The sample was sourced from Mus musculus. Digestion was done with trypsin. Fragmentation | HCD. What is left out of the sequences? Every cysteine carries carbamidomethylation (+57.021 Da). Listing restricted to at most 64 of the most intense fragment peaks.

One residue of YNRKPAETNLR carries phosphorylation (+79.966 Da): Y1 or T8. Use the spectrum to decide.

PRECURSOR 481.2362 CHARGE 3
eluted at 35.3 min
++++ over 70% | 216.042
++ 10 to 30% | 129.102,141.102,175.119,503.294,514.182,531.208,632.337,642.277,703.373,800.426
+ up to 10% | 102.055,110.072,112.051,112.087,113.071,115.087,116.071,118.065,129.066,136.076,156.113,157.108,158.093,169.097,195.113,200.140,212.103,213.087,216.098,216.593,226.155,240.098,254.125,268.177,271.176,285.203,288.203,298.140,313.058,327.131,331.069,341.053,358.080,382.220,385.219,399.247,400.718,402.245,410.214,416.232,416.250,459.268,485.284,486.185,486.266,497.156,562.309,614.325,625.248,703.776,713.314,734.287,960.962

Y1 bears the modification, and the peptide is Y[Phospho]NRKPAETNLR. Supporting ion data: y4 at 503.294, y5 at 632.337 and b4 at 642.277. Fit: Y1, not T8.

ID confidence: very high
Labelled peaks: E immonium 102.055; R-NH3 immonium 112.087; Y immonium 136.076; internal-PA-CO 141.102; y1-H2O 157.108; y1-NH3 158.093; internal-PA 169.097; y1 175.119; a1 216.042; internal-TN 216.098; internal-KP 226.155; y2-NH3 271.176; internal-RK 285.203; y2 288.203; internal-PAE 298.140; b2-NH3 341.053; b2 358.080; y3-NH3 385.219; internal-NRK 399.247; y7^2 400.718; y3 402.245; y4-H2O 485.284; a3 486.185; y4-NH3 486.266; b3-NH3 497.156; y4 503.294; b3 514.182; y5-H2O 614.325; b4-NH3 625.248; y5 632.337; b4 642.277; y6 703.373; y7 800.426